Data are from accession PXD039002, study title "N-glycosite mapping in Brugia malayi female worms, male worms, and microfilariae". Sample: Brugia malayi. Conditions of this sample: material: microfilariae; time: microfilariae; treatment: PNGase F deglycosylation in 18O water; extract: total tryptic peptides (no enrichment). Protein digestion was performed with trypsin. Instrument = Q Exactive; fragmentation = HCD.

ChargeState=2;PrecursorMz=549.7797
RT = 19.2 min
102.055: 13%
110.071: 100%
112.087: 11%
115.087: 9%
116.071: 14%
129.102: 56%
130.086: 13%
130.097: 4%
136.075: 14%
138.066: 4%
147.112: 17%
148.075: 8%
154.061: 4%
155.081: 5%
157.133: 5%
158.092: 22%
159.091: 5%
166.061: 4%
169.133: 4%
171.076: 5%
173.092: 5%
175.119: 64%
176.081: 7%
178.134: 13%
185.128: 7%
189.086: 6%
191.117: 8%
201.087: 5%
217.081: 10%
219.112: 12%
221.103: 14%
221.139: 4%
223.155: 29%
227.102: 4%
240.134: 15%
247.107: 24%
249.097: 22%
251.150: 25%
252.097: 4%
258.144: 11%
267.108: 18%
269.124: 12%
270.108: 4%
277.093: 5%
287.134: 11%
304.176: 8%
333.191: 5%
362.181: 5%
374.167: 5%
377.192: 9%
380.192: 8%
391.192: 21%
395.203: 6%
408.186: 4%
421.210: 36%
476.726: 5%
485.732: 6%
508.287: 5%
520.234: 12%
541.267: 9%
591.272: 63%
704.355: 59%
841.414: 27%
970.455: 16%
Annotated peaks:
mz,ion
175.12,y1 +R
391.19,y3 +SE
520.23,y4 +E
591.27,y5 +A
704.36,y6 +L
841.41,y7 +H
421.21,y7++
970.46,y8 +E
485.73,y8++
258.14,b2 +KE
395.20,b3 +H
508.29,b4 +L
158.09,y1-NH3
287.13,y2-NH3
374.17,y3-NH3
476.73,y8-H2O++
240.13,b2-H2O
377.19,b3-H2O
541.27,precursor-NH3++
157.13,int LA-CO
173.09,int AE-CO
185.13,int LA
189.09,int ES-CO
201.09,int AE
217.08,int ES
223.16,int HL-CO
249.10,int EH-H2O
251.15,int HL
267.11,int EH
362.18,int EHL-H2O
380.19,int EHL
102.06,E immonium
110.07,H immonium
112.09,R-NH3 immonium
Suggested sequence: KEHLAESER
P(correct): 99%
Other possibilities: -
Mods: none | Calculated monoisotopic mass: 1097.5465 Da | Error: -1.5 ppm | Cleavages seen: 7 of 8 | Order not shown by the fragments: S7-E8